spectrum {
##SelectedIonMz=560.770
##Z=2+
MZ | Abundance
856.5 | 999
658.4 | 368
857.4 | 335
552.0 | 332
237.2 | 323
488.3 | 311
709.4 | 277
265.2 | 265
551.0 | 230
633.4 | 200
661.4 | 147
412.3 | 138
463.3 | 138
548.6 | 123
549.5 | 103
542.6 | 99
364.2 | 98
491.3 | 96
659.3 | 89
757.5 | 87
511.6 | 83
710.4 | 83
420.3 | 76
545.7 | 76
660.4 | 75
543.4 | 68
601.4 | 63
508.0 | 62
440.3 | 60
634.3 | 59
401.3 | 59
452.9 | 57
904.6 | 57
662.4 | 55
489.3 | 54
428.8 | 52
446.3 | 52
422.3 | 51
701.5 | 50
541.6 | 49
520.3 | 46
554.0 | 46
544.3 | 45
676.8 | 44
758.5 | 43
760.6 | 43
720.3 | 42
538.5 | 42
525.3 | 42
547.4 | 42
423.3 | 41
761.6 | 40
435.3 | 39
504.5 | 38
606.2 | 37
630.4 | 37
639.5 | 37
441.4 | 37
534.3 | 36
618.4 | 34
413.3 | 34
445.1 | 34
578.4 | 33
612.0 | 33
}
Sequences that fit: {"TYFFAAGSEK": 0.95}
Mods: none
Monoisotopic mass: 1119.5237 Da
Intensity explained: 44%
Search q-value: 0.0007
Measured neutral mass: 1119.525 Da
Order taken from the database: T1-Y2, F4-A5, S8-K10
Ions assigned: 237.2 [a2]; 265.2 [b2]; 412.3 [b3]; 413.3 [b3 13C]; 420.3 [y4]; 491.3 [y5]; 552.0 [parent-H2O^2]; 630.4 [b5]; 701.5 [b6]; 709.4 [y7]; 710.4 [y7 13C]; 758.5 [b7]; 856.5 [y8]; 857.4 [y8 13C]

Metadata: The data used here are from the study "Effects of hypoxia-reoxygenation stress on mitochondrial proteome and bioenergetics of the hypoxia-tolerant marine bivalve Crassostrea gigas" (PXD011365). Taxonomy: Magallana gigas. The study asks how hypoxia-reoxygenation stress changes mitochondrial function and the mitochondrial proteome and phosphoproteome of the hypoxia-tolerant Pacific oyster. Gill mitochondria from oysters exposed to normoxia (control), 24 h hypoxia, or hypoxia followed by 1 h reoxygenation were analysed. Total mitochondrial proteome (n=3 per condition) and phosphoprotein-enriched fractions (n=5 per condition) were measured. Experimental condition: material: gill mitochondria; extract: phosphoprotein-enriched mitochondrial proteins. Protein cleavage by trypsin. Low-resolution MS/MS; allow 0.5 m/z on fragment masses.